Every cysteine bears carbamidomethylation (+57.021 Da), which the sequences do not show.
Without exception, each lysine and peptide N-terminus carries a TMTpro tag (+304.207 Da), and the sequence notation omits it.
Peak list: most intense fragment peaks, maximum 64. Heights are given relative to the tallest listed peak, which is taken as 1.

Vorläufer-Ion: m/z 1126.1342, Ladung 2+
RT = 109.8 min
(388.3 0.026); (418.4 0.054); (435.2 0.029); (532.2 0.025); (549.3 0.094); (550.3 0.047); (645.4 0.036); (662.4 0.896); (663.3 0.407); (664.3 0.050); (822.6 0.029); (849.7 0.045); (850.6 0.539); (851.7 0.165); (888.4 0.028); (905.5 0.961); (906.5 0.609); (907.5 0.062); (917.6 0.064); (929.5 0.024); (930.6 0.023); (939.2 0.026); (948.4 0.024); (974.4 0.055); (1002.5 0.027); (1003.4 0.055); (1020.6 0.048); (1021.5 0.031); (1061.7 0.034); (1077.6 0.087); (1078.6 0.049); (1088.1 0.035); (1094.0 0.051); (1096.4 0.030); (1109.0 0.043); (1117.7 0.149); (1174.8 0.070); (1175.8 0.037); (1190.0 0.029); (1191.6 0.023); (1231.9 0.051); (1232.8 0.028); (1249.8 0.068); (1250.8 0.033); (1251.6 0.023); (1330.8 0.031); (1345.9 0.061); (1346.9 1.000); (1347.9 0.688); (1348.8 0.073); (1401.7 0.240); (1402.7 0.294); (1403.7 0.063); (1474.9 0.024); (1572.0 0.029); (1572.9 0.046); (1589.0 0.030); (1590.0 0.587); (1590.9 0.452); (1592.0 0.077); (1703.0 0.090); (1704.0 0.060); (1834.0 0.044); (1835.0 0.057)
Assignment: LKPNLGN(+0.98)GADLPNYR
Match confidence: 0.98
Competing matches: none found
Calculated monoisotopic mass: 2250.2618 Da; Mass error: -3.5 ppm; Explained intensity: 83%; Backbone bonds with an ion: 9 of 14; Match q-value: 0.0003; Protein match: Nuclear migration protein nudC (NUDC, Q9Y266); Observed mass: 2250.254 Da; Residues whose order the peaks leave open: P3-N4, G8-A9, P12-R15
Peak labels: 418.4 -> b1, 435.2 -> y3-NH3, 532.2 -> y4-NH3, 549.3 -> y4, 645.4 -> y5-NH3, 662.4 -> y5, 663.3 -> y5 iso1, 822.6 -> a2, 850.6 -> b2, 851.7 -> b2 iso1, 888.4 -> y8-NH3, 905.5 -> y8, 906.5 -> y8 iso1, 917.6 -> y14(2+), 1002.5 -> y9-H2O, 1020.6 -> y9, 1021.5 -> y9 iso1, 1061.7 -> b4, 1077.6 -> y10, 1078.6 -> y10 iso1, 1174.8 -> b5, 1175.8 -> b5 iso1, 1231.9 -> b6, 1232.8 -> b6 iso1, 1346.9 -> b7, 1347.9 -> b7 iso1, 1401.7 -> y13, 1474.9 -> b9, 1572.0 -> b10-H2O, 1572.9 -> b10-NH3, 1590.0 -> b10, 1590.9 -> b10 iso1, 1703.0 -> b11, 1704.0 -> b11 iso1, 1834.0 -> y14, 1835.0 -> y14 iso1

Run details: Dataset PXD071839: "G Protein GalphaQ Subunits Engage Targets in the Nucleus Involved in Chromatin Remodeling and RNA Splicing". Species of origin: Homo sapiens. Sample details: strain: HEK293A; material: cells; extract: streptavidin pulldown of biotinylated proteins; multiplexed conditions: Galphaq(Q209L)-TurboID, Galphaq(wild type)-TurboID, TurboID-CaaX control. Proteolysis: trypsin. MS2 spectra: CID, acquired on Orbitrap Fusion. Fragment masses are of low resolution, good to about 0.5 m/z.